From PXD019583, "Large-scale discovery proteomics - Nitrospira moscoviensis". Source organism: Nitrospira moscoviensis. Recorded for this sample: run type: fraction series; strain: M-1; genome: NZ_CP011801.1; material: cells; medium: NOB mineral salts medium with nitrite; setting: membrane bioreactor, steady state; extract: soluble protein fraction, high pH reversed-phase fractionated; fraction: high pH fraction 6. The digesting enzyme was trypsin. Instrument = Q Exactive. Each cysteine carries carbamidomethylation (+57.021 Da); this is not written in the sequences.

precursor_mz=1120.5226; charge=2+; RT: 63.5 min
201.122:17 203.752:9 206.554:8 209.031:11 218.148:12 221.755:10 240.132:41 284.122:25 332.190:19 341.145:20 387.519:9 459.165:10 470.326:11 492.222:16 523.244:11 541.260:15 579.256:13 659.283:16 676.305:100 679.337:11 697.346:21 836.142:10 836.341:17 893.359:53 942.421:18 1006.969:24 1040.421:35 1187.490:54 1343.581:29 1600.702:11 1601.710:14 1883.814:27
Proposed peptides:
* VEKPGEGSLGVFFGCPSCNAK - 0.99
Mods: only the fixed ones
Elemental formula: C97H150N26O31S2
Calculated monoisotopic mass: 2239.0402 Da
Explained intensity: 79%
Backbone bonds with an ion: 13 of 20
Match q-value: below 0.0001
Source protein: Light-independent protochlorophyllide reductase subunit B-like C-terminal domain-containing protein (NITMOv2_0340, A0A0K2G743)
Position in protein: 17-37
Organism: Nitrospira moscoviensis
Observed mass: 2239.031 Da
Identified fragments: 201.12 -> a2; 218.15 -> y2; 284.12 -> internal-PGE; 332.19 -> y3; 341.15 -> internal-PGEG; 459.17 -> internal-PSCN; 492.22 -> y4; 541.26 -> internal-PGEGSL; 579.26 -> y5; 659.28 -> y6-NH3; 676.31 -> y6; 679.34 -> b7-H2O; 697.35 -> b7; 836.34 -> y7; 893.36 -> y8; 942.42 -> y18²⁺; 1040.42 -> y9; 1187.49 -> y10; 1343.58 -> y12; 1600.70 -> y15; 1601.71 -> y15 13C; 1883.81 -> y18